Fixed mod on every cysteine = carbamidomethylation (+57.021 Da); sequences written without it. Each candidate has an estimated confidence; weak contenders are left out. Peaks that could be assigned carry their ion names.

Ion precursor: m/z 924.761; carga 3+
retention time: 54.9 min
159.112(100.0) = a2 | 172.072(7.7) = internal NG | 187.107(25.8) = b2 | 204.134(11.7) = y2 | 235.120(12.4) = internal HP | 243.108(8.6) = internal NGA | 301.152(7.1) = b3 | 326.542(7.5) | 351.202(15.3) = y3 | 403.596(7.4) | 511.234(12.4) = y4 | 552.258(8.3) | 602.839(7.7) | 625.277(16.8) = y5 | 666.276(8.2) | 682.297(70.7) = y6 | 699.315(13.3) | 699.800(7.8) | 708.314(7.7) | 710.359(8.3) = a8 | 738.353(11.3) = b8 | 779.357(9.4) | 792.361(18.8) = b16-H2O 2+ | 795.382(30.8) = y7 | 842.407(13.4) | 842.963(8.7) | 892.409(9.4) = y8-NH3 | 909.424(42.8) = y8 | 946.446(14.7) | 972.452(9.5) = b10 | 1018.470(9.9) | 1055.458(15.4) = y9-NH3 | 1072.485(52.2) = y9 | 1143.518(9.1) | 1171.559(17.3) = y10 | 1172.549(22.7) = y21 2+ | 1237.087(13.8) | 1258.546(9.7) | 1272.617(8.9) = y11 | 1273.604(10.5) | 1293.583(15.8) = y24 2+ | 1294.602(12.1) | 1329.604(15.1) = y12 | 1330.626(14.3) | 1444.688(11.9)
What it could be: {"SVNGATAHPHIENDGTVYNIGNCFGK": "99%"}
Mods: only the fixed ones
Calculated mass: 2771.2722 Da
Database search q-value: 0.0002
Protein: Retinoid isomerohydrolase (RPE65, Q16518)
Residues: 173-198
Observed mass: 2771.261 Da
Termini: one end was not made by the enzyme
Stretches of unproven order: S1-V2, G4-A5, T6-H8, P9-H10, I11-D14, G25-K26

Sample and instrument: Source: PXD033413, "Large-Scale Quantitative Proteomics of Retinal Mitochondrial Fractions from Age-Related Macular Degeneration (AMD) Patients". Taxonomy: Homo sapiens. Sample details: material: retinal pigment epithelium, organelle-enriched fraction; clinical group: early AMD (Minnesota Grading System stage 2). Proteins were digested with trypsin. Acquisition was done on Orbitrap Fusion Lumos.